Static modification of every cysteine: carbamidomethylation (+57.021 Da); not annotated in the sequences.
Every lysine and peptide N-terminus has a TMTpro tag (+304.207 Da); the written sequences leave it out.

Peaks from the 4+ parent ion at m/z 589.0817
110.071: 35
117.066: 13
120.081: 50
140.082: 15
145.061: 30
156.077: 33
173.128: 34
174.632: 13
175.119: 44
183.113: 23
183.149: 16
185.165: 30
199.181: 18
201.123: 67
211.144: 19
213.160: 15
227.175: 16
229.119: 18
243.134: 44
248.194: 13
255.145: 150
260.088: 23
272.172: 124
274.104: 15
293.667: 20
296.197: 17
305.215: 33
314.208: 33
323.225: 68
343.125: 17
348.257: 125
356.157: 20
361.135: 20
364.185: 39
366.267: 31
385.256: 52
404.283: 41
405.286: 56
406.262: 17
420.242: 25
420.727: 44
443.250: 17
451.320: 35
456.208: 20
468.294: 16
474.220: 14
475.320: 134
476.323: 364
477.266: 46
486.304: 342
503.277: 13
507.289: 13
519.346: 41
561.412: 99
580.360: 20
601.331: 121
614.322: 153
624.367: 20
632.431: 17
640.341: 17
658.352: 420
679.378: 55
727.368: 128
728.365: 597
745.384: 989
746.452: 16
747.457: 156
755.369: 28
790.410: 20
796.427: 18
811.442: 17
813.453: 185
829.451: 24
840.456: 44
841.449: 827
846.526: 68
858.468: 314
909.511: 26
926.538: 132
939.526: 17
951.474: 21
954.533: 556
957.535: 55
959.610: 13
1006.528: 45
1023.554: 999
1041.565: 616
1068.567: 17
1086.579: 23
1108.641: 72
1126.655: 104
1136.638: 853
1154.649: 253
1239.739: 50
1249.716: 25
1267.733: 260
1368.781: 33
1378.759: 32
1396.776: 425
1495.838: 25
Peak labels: 110.07 (imm. H), 117.07 (internal SG-CO), 145.06 (internal SG), 173.13 (internal IS-CO), 175.12 (y1), 183.11 (internal IS-H2O), 183.15 (internal LP-CO), 185.17 (internal VL-CO), 199.18 (internal LI-CO), 201.12 (internal IS), 211.14 (internal LP), 213.16 (internal VL), 227.18 (internal LI), 229.12 (internal EV), 243.13 (internal LE), 255.15 (y2-NH3), 260.09 (internal SGD), 272.17 (y2), 274.10 (internal GDT), 296.20 (internal LIS-H2O), 305.22 (whole tag), 314.21 (internal LIS), 361.14 (internal SGDT), 385.26 (y3), 420.24 (b1), 443.25 (internal SLLE), 468.29 (y4-H2O), 477.27 (b2), 486.30 (y4), 601.33 (y5), 614.32 (b3), 640.34 (y6-H2O), 658.35 (y6), 727.37 (y7-H2O), 728.37 (b4), 745.38 (y7), 813.45 (a5), 840.46 (y8-H2O), 841.45 (b5), 858.47 (y8), 926.54 (a6), 939.53 (y9-H2O), 954.53 (b6), 957.54 (y9), 1023.55 (b7-H2O), 1041.57 (b7), 1068.57 (y10-H2O), 1086.58 (y10), 1126.66 (a8), 1136.64 (b8-H2O), 1154.65 (b8), 1239.74 (a9), 1249.72 (b9-H2O), 1267.73 (b9), 1368.78 (a10), 1378.76 (b10-H2O), 1396.78 (b10), 1495.84 (b11)
ID: DGHNLISLLEVLSGDTLPR (prob. 0.99)
Modifications: only the fixed ones
Elemental formula: C97[13C]7H174N26[15N]2O33
Mass error: +0.1 ppm
Protein match: Dystonin (Dst, A0A8I5ZQD4)
Taxon: Rattus norvegicus
Precursor neutral mass: 2352.298 Da

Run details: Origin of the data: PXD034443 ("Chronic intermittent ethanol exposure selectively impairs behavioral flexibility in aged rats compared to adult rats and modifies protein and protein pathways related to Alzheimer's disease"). Material from Rattus norvegicus was analysed. Experimental condition: material: hippocampus; time: aged (70 weeks old at start); tmt mix: ethanol gavage and water gavage rats; fraction: 13. Digestion of the proteins employed trypsin. What were the spectra measured on? Q Exactive HF.